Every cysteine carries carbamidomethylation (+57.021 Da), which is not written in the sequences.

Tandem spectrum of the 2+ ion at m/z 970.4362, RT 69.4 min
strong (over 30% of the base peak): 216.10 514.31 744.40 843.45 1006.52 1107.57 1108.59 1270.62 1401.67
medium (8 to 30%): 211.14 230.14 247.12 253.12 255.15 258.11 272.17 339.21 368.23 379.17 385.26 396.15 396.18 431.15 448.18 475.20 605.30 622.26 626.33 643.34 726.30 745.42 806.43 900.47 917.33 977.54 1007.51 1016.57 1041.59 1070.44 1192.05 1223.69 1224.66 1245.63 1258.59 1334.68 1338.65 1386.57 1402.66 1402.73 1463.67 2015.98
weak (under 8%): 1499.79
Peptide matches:
  TNYCMYTYVTEELPR (firm, 99%)
Modified residues: only the fixed ones
Molecular formula: C85H126N20O28S2
Monoisotopic mass: 1938.8492 Da
Error: +4.5 ppm
Stretches of unproven order: T1-N2, P14-R15
Labelled peaks: y11+ = 1401.67, y10+ = 1270.62, y9+ = 1107.57, y8+ = 1006.52, y7+ = 843.45, y6+ = 744.40, b2+ = 216.10, y4+ = 514.31, b3+ = 379.17, y2+ = 272.17, y5+ = 643.34, y3-NH3+ = 368.23, y3+ = 385.26, b7-NH3+ = 917.33

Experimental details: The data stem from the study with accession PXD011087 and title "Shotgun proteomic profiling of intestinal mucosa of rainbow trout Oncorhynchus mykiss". Species sampled: Oncorhynchus mykiss. Conditions of this sample: material: posterior intestinal mucosa; treatment: Yersinia ruckeri biotype 1 (CSF007-82) bath exposure; time: 3 days post exposure; extract: FASP tryptic digest. The peptides come from proteins digested with trypsin. Which instrument? TripleTOF 5600.